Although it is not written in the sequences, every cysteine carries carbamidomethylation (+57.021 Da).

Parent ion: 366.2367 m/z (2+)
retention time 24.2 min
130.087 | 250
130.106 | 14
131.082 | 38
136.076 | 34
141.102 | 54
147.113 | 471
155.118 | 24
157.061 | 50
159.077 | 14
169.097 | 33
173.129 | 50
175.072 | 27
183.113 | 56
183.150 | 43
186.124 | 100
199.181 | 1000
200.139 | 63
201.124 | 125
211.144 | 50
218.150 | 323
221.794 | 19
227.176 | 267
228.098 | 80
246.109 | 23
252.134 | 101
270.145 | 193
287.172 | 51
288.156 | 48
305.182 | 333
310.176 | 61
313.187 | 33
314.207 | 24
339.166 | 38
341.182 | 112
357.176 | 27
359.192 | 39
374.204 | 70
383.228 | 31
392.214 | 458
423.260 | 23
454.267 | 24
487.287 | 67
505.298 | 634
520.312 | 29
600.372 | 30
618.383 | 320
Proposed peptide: ILLSSAK - 0.99
PTMs: none
Formula: C33H62N8O10
Precursor mass error: -0.1 ppm
Matched intensity: 81%
Backbone bonds with an ion: 6 of 6
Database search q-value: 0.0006
Ion assignments:
147.113 → y1 +K
218.150 → y2 +A
305.182 → y3 +S
392.214 → y4 +S
505.298 → y5 +L
618.383 → y6 +L
227.176 → b2 +IL
130.087 → y1-NH3
200.139 → y2-H2O
201.124 → y2-NH3
287.172 → y3-H2O
288.156 → y3-NH3
374.204 → y4-H2O
487.287 → y5-H2O
600.372 → y6-H2O
199.181 → a2
131.082 → SA-CO internal
157.061 → SS-H2O internal
159.077 → SA internal
175.072 → SS internal
228.098 → SSA-H2O internal
246.109 → SSA internal
314.207 → LLS internal
359.192 → LSSA internal

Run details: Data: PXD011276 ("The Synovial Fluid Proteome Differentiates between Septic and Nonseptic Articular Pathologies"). The sample originates from Equus caballus. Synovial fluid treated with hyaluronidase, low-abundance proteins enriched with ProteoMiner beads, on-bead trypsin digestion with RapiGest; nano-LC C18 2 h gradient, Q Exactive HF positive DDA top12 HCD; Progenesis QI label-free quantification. Sample details: material: synovial fluid; health: healthy; collection: post mortem, abattoir; extract: ProteoMiner low-abundance protein enrichment, on-bead tryptic digest. Digestion: trypsin.